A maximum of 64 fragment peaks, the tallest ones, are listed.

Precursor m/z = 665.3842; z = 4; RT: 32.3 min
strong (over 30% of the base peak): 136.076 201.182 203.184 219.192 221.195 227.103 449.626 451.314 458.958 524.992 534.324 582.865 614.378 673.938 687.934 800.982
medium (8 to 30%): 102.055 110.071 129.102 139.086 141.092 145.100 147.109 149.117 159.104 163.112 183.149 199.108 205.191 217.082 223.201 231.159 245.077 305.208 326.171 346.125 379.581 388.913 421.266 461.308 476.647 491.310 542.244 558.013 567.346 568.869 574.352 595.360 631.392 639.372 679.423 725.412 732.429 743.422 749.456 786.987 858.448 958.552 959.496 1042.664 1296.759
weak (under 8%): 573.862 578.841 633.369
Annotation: 102.055: E immonium | 136.076: Y immonium | 199.108: internal-PE-CO | 217.082: internal-TD | 227.103: internal-PE | 231.159: b1++ | 245.077: internal-DE | 326.171: internal-PEV | 346.125: internal-TDE | 388.913: b5+++ | 421.266: b6+++ | 451.314: y1+ | 458.958: b7+++ | 461.308: b1+ | 491.310: b8+++ | 534.324: b9+++ | 542.244: internal-PEVTD | 567.346: b10+++ | 573.862: b5-H2O++ | 574.352: b5-NH3++ | 582.865: b5++ | 614.378: y2+ | 631.392: b6++ | 639.372: b12+++ | 679.423: b7-NH3++ | 687.934: b7++ | 725.412: y3-H2O+ | 732.429: b4+ | 743.422: y3+ | 800.982: b9++ | 858.448: y4+ | 958.552: b12++ | 959.496: y5+
Candidates:
* [iTRAQ8plex]-RSPSK[iTRAQ8plex]PLPEVTDEYK[iTRAQ8plex]: very strong, 99%
Chemical formula: C98[13C]21H196N29[15N]3O35
Share of listed intensity explained: 61%
Bond coverage: 12 of 14
Precursor neutral mass: 2657.508 Da
Stretches of unproven order: S2-S4

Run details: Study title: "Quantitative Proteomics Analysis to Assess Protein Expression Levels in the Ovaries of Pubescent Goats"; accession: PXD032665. Sample organism: Capra hircus. The sample: strain: Anhui white goat; material: ovary; itraq mix: prepubertal and pubertal ovaries. The proteins had been digested by trypsin. Spectra were acquired on Q Exactive HF.